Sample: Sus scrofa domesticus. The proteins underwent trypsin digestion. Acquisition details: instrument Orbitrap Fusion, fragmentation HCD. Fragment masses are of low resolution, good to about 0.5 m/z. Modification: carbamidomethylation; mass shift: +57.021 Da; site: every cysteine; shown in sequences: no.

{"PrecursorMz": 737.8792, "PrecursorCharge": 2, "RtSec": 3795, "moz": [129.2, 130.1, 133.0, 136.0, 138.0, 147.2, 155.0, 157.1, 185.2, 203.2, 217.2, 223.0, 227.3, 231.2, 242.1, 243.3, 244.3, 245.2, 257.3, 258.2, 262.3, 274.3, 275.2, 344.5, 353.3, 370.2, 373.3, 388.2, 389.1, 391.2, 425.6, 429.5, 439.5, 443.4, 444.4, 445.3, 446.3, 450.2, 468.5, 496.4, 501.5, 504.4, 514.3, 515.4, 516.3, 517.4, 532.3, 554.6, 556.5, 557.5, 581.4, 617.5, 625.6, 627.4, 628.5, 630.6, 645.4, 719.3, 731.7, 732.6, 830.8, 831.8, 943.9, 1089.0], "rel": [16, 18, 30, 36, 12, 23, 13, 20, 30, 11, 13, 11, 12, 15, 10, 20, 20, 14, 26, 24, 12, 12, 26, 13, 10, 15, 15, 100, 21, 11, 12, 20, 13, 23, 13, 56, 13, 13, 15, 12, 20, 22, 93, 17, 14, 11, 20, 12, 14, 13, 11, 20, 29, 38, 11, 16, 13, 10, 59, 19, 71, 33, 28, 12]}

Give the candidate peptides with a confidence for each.
1. (pyro)-QEM(ox)GSIVTELIQK	99%

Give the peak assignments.
129.2 is y(1)-H2O; 130.1 is y(1)-NH3; 147.2 is y(1); 257.3 is y(2)-H2O; 275.2 is y(2); 370.2 is b(3)-H2O; 388.2 is b(3); 389.1 is b(3) iso1; 445.3 is b(4); 446.3 is b(4) iso1; 501.5 is y(4); 504.4 is a(5); 514.3 is b(5)-H2O; 532.3 is b(5); 627.4 is b(6)-H2O; 628.5 is b(6)-H2O iso1; 630.6 is y(5); 645.4 is b(6); 731.7 is y(6); 732.6 is y(6) iso1; 830.8 is y(7); 831.8 is y(7) iso1; 943.9 is y(8)

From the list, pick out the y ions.
y1, y2, y4, y5, y6, y7 and y8.

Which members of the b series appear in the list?
b3, b4, b5 and b6.